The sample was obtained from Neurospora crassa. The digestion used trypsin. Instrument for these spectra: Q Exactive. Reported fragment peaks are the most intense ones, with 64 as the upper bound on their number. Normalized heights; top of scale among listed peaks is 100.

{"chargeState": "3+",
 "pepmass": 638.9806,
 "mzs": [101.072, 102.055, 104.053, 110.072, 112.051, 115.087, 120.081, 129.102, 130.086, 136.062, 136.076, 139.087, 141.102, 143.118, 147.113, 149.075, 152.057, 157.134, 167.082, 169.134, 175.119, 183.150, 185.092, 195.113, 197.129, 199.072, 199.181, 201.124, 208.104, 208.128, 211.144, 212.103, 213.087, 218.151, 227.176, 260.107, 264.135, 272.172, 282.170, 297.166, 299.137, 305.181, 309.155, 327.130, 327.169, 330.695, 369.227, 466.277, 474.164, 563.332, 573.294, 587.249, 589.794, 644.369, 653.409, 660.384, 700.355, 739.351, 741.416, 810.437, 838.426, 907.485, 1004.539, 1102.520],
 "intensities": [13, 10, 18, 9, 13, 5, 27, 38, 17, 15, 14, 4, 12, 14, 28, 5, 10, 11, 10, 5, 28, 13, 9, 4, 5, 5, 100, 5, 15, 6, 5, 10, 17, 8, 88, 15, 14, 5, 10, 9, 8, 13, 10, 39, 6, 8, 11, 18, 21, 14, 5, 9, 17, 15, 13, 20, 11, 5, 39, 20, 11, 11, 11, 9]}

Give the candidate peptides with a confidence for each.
{"ILLPDNM(ox)PPS(ph)PPLESAK": 0.99}

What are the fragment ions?
147.113 (y1), 218.151 (y2), 305.181 (y3), 644.369 (y6), 741.416 (y7), 1102.520 (y10), 227.176 (b2), 129.102 (y1-H2O), 130.086 (y1-NH3), 201.124 (y2-NH3), 810.437 (y8-H3PO4), 907.485 (y9-H3PO4), 1004.539 (y10-H3PO4), 739.351 (y14-H3PO4²⁺), 199.181 (a2), 327.130 (int PDN), 474.164 (int PDNM(ox)), 102.055 (imm. E), 104.053 (imm. M)

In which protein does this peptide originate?
DDT domain-containing protein (crf4-2, Q7RXP4), residues 677 to 693.

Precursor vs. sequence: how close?
Compared with the calculated m/z (638.9809), the error amounts to -0.5 ppm.

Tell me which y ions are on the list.
y1, y2, y3, y6, y7 and y10.

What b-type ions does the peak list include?
b2.